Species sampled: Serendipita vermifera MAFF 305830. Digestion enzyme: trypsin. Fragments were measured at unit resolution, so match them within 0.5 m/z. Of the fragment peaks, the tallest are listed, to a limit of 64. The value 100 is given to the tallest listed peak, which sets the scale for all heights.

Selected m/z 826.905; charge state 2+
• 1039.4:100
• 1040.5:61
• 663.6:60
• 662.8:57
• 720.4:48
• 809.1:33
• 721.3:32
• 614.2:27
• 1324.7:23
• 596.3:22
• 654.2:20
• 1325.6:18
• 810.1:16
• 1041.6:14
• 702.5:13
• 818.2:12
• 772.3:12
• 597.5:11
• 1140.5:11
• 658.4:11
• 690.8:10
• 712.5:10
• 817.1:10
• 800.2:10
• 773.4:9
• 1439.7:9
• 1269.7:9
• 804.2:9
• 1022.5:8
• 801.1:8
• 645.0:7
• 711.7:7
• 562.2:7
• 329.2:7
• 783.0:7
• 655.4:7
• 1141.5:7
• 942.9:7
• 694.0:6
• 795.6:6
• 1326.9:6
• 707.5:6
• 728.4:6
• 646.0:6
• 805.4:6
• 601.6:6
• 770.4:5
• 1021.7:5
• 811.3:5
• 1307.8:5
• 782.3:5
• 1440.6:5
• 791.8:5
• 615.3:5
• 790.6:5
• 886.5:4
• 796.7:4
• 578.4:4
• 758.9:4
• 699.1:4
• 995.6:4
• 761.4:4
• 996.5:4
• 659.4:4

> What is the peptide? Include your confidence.
- NVDPSTPGLNGPGNWK - almost certain

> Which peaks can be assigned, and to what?
y6 at 658.4; y7 at 772.3; y10 at 1039.4; y11 at 1140.5; y13 at 1324.7; y13²⁺ at 662.8; y14 at 1439.7; y14²⁺ at 720.4; b3 at 329.2; b6 at 614.2; b10 at 995.6; y10-NH3 at 1022.5; b6-H2O at 596.3; precursor-H2O²⁺ at 818.2; b6-H2O+i at 597.5; b6+i at 615.3; y6+i at 659.4; y10+i at 1040.5; y11+i at 1141.5; y13+i at 1325.6; y14+i at 1440.6

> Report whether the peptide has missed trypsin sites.
Zero missed sites.

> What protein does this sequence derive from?
Glycoside hydrolase family 32 protein (M408DRAFT_119217, A0A0C2WTK1), residues 425 to 440.